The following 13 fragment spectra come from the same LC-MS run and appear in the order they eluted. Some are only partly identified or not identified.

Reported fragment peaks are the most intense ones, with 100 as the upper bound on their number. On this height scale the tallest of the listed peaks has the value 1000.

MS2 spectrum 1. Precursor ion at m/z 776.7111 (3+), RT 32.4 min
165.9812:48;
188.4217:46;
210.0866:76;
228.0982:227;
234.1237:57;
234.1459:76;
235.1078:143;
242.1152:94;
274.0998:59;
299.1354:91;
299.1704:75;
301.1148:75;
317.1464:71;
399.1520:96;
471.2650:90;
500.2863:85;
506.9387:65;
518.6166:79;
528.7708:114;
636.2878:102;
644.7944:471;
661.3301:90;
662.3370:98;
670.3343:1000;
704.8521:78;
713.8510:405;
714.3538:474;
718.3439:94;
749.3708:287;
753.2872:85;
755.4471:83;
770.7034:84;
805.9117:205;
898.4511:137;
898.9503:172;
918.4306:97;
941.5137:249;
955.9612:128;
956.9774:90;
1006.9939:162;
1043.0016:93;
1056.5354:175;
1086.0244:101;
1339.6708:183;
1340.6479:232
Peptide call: ASSATDGQLASPGEN(deam)GEVRPGQAK, probability 90%
Error: +5.4 ppm
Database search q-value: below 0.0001
Taxon: Mus musculus
Residues whose order the peaks leave open: A1-A4, G7-Q8, P12-E14, G16-E17, V18-R19, P20-K24
What each peak is:
228.10 → b3-H2O
242.12 → int SPG
299.14 → b4-H2O
299.17 → int GQL
301.11 → int DGQ
317.15 → b4
399.15 → int PGEN(deam)
471.27 → y9^2
500.29 → y5
528.77 → y10^2
661.33 → y13-H2O^2
670.33 → y13^2
704.85 → y14-H2O^2
713.85 → y14^2
714.35 → y14^2 iso1
749.37 → y15^2
755.45 → y7
770.70 → precursor-H2O^3
805.91 → y16^2
898.45 → y18^2
898.95 → y18^2 iso1
941.51 → y9
955.96 → y19^2
1056.54 → y10
1339.67 → y13

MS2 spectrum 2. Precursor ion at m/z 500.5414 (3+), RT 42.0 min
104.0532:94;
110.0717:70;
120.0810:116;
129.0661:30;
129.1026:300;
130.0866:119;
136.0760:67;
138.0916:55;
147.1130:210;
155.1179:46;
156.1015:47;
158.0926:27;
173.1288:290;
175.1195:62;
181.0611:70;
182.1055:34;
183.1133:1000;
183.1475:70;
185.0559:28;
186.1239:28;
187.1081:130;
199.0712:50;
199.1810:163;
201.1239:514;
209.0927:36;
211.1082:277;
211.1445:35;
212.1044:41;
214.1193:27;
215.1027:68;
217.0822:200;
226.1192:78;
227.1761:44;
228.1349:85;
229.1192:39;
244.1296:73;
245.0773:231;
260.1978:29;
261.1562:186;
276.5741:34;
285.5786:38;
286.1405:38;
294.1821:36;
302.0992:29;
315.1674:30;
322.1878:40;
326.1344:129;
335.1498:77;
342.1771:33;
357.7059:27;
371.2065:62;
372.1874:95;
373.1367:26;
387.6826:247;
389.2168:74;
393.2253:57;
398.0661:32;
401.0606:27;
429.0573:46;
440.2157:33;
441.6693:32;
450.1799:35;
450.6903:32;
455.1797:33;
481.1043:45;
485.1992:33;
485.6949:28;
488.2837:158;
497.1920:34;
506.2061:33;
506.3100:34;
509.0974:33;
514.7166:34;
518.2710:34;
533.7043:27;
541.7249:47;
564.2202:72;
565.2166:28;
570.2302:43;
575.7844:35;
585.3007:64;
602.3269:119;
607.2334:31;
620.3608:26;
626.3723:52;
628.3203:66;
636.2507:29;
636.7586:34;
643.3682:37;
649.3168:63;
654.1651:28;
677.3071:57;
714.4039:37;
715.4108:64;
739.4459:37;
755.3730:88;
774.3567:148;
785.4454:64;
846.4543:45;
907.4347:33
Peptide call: EVDEQMLNVQNK with an iron(III) ion in place of three protons (+52.911 Da); the site is not settled, probability 90%
What each peak is:
104.05 → imm(M)
129.10 → y1-H2O
130.09 → y1-NH3
147.11 → y1
201.12 → a2
211.11 → b2-H2O
229.12 → b2
244.13 → y2-NH3
261.16 → y2
326.13 → b3-H2O
342.18 → int NVQ
371.21 → y3-H2O
372.19 → y3-NH3
389.22 → y3
488.28 → y4
585.30 → y5-NH3
602.33 → y5
636.25 → y10^2
654.17 → b5
715.41 → y6
846.45 → y7

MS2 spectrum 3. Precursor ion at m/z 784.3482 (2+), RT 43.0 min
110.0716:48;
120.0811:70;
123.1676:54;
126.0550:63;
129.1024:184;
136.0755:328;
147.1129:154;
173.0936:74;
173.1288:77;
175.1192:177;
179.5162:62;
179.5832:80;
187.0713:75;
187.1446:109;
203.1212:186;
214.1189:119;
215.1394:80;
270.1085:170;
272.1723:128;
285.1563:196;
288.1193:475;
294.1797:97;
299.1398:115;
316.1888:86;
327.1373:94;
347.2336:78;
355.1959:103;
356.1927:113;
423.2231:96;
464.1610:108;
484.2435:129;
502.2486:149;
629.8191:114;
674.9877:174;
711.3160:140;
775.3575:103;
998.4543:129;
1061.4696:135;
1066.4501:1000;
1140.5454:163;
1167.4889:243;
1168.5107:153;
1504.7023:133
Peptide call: ADTLTPEEC(cam)QQ(deam)FK, probability 95%
Error: -3.4 ppm
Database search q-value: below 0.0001
Taxon: Mus musculus
Residues whose order the peaks leave open: A1-D2, P6-E8, C9-Q10
What each peak is:
120.08 → imm(F)
129.10 → y1-H2O
147.11 → y1
187.07 → b2
187.14 → int TL-CO
215.14 → int TL
270.11 → b3-H2O
288.12 → b3
294.18 → y2
316.19 → int TLT
423.22 → y3
484.24 → b5-H2O
502.25 → b5
711.32 → y5
1066.45 → y8
1167.49 → y9

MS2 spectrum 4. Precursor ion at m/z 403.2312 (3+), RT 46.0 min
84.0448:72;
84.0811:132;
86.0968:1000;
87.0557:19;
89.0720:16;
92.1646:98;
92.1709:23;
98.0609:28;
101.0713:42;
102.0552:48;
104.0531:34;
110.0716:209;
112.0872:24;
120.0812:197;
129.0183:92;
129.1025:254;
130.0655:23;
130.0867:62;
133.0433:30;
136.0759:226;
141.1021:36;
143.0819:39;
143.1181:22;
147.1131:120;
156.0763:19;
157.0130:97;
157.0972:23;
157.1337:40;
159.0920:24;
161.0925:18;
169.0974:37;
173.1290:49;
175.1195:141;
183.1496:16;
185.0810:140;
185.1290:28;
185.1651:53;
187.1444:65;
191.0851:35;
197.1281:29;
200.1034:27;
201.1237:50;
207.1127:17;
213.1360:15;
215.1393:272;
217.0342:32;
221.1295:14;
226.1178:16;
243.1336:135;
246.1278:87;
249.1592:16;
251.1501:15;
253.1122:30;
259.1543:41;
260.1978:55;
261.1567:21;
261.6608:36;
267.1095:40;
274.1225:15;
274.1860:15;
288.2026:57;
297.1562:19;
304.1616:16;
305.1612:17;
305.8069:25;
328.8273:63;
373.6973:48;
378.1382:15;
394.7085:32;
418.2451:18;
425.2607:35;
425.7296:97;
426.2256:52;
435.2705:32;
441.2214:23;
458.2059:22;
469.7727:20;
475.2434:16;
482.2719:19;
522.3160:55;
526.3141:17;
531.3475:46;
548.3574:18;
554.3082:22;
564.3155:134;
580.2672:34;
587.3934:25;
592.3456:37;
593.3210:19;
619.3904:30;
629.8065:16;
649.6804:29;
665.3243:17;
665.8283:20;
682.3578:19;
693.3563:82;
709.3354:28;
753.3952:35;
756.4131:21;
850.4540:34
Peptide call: IELPAQLHER with an M+2 precursor, probability 98%
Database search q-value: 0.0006
Taxon: Mus musculus
Residues whose order the peaks leave open: I1-E2
What each peak is:
84.04 → imm(E-H2O)
86.10 → imm(L/I)
101.07 → imm(Q)
102.06 → imm(E)
110.07 → imm(H)
112.09 → imm(R-NH3)
175.12 → y1
215.14 → a2
243.13 → b2
297.16 → int PAQ
304.16 → y2
425.73 → y7^2
441.22 → y3
482.27 → y8^2
554.31 → y4
682.36 → y5
753.40 → y6
850.45 → y7

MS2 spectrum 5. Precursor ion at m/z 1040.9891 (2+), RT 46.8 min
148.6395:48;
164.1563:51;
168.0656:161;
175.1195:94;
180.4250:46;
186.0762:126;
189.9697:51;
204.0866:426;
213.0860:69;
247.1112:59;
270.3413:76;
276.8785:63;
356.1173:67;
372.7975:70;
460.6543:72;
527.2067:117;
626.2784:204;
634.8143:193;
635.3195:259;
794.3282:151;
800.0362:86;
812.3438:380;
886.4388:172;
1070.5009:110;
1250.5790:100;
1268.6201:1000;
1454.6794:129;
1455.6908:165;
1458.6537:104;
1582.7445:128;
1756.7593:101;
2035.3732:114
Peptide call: LGDPDGAGEPPSTPSGLGAGGDR with an M+1 precursor, probability 60%; else something unlisted, probability 40%
What each peak is:
175.12 → y1
213.09 → int DP
527.21 → int PDGAGE
626.28 → b7
634.81 → y14^2
635.32 → y14^2 iso1
794.33 → b9-H2O
812.34 → b9
886.44 → y10
1268.62 → y14
1454.68 → y16
1455.69 → y16 iso1
1582.74 → y18

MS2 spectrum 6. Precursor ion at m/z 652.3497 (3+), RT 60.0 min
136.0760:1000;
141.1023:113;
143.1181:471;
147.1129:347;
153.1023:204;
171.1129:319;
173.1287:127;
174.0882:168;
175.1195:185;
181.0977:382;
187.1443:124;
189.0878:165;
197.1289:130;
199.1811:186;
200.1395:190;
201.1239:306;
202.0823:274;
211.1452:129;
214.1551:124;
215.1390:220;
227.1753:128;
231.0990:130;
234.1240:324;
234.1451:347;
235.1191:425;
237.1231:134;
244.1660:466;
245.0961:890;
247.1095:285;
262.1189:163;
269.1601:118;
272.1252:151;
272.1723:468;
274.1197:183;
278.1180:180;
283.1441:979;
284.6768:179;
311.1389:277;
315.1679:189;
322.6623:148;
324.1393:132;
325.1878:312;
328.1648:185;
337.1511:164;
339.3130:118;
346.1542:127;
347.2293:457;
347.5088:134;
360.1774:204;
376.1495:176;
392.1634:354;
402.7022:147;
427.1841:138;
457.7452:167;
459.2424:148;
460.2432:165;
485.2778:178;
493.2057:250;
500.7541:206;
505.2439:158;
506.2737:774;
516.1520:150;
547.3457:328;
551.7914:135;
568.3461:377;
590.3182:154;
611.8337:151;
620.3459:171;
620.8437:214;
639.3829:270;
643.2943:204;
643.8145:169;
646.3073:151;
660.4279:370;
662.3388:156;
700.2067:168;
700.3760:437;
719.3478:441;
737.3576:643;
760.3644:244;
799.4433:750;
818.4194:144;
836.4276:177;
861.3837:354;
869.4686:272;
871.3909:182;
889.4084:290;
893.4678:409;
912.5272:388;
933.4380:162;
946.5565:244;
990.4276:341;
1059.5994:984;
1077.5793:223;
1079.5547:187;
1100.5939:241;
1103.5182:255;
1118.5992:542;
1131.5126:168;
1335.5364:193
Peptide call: HPSLASSGVN(deam)GGTQLSILSK with an M+1 precursor, probability 90%
Taxon: Mus musculus
Residues whose order the peaks leave open: H1-P2, S3-A5, S6-G8, N10-G11, G12-Q14, S16-I17
What each peak is:
147.11 → y1
234.15 → y2
235.12 → b2
272.13 → int GVN(deam)
347.23 → y3
360.18 → b8-H2O^2
506.27 → b5
547.35 → y5
660.43 → y6
719.35 → b8-H2O
737.36 → b8
818.42 → b9-H2O
836.43 → b9
933.44 → b10-H2O
946.56 → y9
1100.59 → y11-H2O
1118.60 → y11

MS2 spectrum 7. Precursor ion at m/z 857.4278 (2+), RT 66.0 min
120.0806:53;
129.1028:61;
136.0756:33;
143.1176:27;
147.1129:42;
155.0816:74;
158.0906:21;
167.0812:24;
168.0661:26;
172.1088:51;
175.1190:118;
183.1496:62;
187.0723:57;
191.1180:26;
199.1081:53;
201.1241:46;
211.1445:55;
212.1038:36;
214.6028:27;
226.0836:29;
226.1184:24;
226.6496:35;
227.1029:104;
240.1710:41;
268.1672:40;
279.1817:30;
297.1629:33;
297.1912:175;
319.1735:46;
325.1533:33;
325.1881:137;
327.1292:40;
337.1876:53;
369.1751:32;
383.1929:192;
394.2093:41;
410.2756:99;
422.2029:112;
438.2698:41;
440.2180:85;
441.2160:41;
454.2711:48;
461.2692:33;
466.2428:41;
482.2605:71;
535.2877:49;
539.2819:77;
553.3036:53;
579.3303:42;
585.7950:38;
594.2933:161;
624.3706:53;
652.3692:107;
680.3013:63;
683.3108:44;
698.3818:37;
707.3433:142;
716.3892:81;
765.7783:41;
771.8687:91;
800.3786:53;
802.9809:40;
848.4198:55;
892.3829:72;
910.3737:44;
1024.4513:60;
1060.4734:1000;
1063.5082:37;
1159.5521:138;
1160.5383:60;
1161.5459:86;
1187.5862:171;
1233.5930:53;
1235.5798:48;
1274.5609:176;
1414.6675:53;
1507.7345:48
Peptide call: EGLPEPSDATHLFSGR with an M+1 precursor, probability 99%
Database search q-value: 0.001
Taxon: Mus musculus
Residues whose order the peaks leave open: E1-G2, P4-E5, P6-T10, S14-G15
What each peak is:
120.08 → imm(F)
158.09 → y1-NH3
175.12 → y1
187.07 → b2
319.17 → y3
466.24 → y4
579.33 → y5
594.29 → y11^2
698.38 → y6-H2O
707.34 → y13^2
716.39 → y6
1187.59 → y11

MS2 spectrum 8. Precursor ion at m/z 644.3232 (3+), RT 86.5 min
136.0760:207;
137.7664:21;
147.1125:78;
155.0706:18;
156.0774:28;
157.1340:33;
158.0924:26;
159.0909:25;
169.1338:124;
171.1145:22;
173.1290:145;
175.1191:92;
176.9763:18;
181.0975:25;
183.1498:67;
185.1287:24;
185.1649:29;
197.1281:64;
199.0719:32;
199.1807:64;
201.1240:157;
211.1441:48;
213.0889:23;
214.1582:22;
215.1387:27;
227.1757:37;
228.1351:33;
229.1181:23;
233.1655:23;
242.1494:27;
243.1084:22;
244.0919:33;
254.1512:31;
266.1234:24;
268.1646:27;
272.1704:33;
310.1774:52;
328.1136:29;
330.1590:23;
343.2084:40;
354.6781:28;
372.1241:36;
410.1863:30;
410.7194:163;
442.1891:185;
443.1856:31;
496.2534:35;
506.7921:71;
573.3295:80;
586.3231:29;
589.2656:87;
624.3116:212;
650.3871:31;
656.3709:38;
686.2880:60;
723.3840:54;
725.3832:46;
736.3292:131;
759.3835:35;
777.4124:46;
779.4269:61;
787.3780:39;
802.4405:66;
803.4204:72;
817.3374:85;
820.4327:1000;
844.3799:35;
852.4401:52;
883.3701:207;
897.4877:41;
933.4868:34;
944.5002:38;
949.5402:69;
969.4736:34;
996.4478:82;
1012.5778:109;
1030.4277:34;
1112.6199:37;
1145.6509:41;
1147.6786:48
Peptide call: GAHSGEFMYGLENLLYK with an M+2 precursor, probability 90%
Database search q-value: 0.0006
Taxon: Mus musculus
Residues whose order the peaks leave open: G1-H3, S4-G5, E6-F7, G10-L11, N13-L15
What each peak is:
136.08 → imm(Y)
147.11 → y1
266.12 → b3
310.18 → y2
410.19 → b5
650.39 → y5
686.29 → b7
779.43 → y6
817.34 → b8
949.54 → y8
1112.62 → y9

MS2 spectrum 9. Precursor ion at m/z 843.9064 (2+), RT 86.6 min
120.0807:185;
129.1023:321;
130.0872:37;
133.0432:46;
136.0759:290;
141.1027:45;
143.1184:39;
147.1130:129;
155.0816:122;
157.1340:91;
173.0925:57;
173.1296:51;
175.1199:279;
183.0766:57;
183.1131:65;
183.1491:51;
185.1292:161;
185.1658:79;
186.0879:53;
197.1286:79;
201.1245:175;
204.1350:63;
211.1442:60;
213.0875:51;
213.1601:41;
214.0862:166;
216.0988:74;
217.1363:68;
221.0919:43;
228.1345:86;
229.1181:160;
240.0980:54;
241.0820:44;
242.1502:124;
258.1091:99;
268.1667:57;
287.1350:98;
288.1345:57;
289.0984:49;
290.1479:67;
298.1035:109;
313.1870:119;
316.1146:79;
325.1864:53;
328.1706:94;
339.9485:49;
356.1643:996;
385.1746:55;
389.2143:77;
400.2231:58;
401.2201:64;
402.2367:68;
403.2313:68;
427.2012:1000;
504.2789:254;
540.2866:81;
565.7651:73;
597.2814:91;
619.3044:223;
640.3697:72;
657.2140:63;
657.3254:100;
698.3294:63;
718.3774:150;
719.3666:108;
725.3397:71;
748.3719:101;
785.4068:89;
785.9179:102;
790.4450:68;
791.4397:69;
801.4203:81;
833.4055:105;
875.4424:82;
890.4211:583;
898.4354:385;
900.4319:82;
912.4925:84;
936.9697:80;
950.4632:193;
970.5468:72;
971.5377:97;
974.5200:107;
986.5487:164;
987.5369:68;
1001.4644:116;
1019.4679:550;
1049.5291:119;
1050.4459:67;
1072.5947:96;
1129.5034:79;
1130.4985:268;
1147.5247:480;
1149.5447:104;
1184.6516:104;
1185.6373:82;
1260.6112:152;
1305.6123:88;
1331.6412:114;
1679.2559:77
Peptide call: C(pyrocam)VIALQEGDVDTLDR, probability 70%; else something unlisted, probability 30%
What each peak is:
157.13 → int IA-CO
175.12 → y1
185.13 → int IA
185.17 → int VI-CO
201.12 → int LD-CO
213.16 → int VI
229.12 → int LD
240.10 → int QE-H2O
242.15 → int LQ
258.11 → int QE
290.15 → y2
313.19 → int ALQ
328.17 → a3
356.16 → b3
403.23 → y3
427.20 → b4
504.28 → y4
540.29 → b5
619.30 → y5
657.33 → y12-H2O^2
718.38 → y6
833.41 → y7
890.42 → y8
1001.46 → y9-H2O
1019.47 → y9
1129.50 → y10-H2O
1130.50 → y10-NH3
1147.52 → y10
1260.61 → y11
1331.64 → y12

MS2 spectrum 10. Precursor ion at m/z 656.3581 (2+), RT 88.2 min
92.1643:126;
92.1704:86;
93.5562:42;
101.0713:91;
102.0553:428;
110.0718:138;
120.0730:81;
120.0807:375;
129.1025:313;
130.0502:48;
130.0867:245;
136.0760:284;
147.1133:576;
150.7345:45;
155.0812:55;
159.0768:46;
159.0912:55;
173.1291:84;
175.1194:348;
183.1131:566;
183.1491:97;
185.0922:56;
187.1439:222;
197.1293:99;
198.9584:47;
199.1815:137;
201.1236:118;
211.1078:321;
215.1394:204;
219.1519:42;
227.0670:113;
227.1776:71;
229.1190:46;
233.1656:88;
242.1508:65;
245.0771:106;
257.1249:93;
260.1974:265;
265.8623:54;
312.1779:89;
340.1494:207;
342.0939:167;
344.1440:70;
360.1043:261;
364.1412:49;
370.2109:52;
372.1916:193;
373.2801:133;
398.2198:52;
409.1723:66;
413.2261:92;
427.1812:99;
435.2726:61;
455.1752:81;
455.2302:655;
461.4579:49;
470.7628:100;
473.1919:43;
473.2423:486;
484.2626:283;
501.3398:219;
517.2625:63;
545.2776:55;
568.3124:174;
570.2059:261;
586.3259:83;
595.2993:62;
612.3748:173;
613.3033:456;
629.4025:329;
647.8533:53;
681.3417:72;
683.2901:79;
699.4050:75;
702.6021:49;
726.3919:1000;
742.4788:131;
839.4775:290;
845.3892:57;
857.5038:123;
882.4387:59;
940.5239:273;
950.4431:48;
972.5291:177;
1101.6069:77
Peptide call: Q(-nh3)FITILEATHR, probability 70%; else something unlisted, probability 30%
What each peak is:
102.06 → imm(E)
110.07 → imm(H)
120.08 → imm(F)
175.12 → y1
312.18 → y2
372.19 → b3
413.23 → y3
455.23 → b4-H2O
470.76 → y8^2
473.24 → b4
484.26 → y4
568.31 → b5-H2O
586.33 → b5
595.30 → y5-H2O
613.30 → y5
647.85 → precursor-NH3^2
699.41 → b6
726.39 → y6
839.48 → y7
940.52 → y8

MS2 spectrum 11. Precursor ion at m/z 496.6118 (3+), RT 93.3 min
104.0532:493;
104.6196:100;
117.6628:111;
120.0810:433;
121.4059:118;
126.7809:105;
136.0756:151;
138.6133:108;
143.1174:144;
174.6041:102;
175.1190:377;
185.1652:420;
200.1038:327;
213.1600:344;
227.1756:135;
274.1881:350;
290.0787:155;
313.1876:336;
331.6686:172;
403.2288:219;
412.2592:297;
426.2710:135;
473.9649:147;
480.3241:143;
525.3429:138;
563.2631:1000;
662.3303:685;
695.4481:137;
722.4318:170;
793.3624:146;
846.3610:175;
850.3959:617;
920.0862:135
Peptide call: VLAQLLGMVC(cam)EVR, probability 99%
Error: +9.1 ppm
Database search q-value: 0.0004
Taxon: Mus musculus
Residues whose order the peaks leave open: V1-L2, A3-Q4
What each peak is:
104.05 → imm(M)
175.12 → y1
185.17 → a2
200.10 → int AQ
213.16 → b2
227.18 → int LL
274.19 → y2
290.08 → int C(cam)E
313.19 → int LAQ
331.67 → y5^2
403.23 → y3
412.26 → b4
426.27 → int LAQL
525.34 → b5
563.26 → y4
662.33 → y5
695.45 → b7
793.36 → y6
850.40 → y7

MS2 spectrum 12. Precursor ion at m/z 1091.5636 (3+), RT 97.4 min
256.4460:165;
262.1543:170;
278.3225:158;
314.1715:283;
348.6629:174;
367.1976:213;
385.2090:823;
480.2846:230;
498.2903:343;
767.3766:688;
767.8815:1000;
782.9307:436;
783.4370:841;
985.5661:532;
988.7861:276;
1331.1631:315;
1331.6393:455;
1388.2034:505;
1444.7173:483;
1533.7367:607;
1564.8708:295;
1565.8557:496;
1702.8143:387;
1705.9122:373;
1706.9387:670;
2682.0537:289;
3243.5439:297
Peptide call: EALAIIGDIN(deam)TATVSTPAPPPVDDSWLQHSR, probability 25%; else something unlisted, probability 75%
What each peak is:
262.15 → y2
314.17 → b3
367.20 → b4-H2O
385.21 → b4
480.28 → b5-H2O
498.29 → b5
767.38 → y13^2
767.88 → y13^2 iso1
783.44 → b8
1331.64 → y25^2
1388.20 → y26^2
1444.72 → y27^2
1533.74 → y13

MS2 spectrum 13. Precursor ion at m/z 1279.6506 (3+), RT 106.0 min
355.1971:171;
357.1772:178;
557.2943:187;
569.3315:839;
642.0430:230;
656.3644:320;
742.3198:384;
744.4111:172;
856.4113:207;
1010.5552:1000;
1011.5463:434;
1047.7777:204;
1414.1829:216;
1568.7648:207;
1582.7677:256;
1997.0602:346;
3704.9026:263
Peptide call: QC(cam)EPVQPVTTWEIASLPSTAVTSETLPGSLSPPVEK with an M+1 precursor, probability 60%; else something unlisted, probability 40%
What each peak is:
355.20 → int LPGS
357.18 → int PSTA
557.29 → int PSTAVT
569.33 → y5
656.36 → y6
742.32 → b6
1010.56 → y10
1568.76 → b13
1997.06 → y20

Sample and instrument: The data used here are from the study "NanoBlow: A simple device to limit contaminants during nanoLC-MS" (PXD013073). The sample material stems from Mus musculus. The sample: material: brain tryptic digest; dose: 100 ng peptide injected. Protein digestion was performed with trypsin. Mass spectrometer: Q Exactive. Fragmentation method: HCD.